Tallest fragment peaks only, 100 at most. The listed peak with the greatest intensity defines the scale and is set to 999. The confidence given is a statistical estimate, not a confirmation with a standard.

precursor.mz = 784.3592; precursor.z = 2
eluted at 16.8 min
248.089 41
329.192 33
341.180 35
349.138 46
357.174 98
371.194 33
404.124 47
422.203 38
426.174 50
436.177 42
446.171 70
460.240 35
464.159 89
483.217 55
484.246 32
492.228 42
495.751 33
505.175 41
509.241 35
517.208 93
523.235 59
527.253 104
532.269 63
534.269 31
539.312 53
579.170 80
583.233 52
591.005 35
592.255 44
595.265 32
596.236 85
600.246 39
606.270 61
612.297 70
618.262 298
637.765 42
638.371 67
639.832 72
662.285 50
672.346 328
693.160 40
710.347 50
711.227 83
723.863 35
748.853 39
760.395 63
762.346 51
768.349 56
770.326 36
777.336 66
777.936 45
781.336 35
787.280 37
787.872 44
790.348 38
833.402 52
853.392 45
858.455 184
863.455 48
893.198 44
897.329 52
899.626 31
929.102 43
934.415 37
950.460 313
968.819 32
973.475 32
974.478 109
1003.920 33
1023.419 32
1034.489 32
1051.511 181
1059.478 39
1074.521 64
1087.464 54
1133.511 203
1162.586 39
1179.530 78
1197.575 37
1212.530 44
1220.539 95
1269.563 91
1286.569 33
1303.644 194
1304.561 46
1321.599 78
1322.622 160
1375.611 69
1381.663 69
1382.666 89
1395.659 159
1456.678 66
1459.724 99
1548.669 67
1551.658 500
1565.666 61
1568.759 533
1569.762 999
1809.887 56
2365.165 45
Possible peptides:
1) ADIGC[+57.0215]TPGSGKDYAGV | favoured
Fragment ions: y10 at 950.46; b6 at 618.26; y11 at 1051.51; b4 at 357.17; b5 at 517.21; y14 iso1 at 1382.67; b14-H2O at 1375.61; y14 at 1381.66; y12++ at 606.27; b13-H2O at 1304.56; y9 at 853.39; b6-H2O at 600.25; y11-NH3 at 1034.49

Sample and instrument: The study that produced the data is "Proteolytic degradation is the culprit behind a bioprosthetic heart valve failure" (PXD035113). The sample derives from Homo sapiens. Proteolysis was carried out with trypsin. Instrument used: maXis.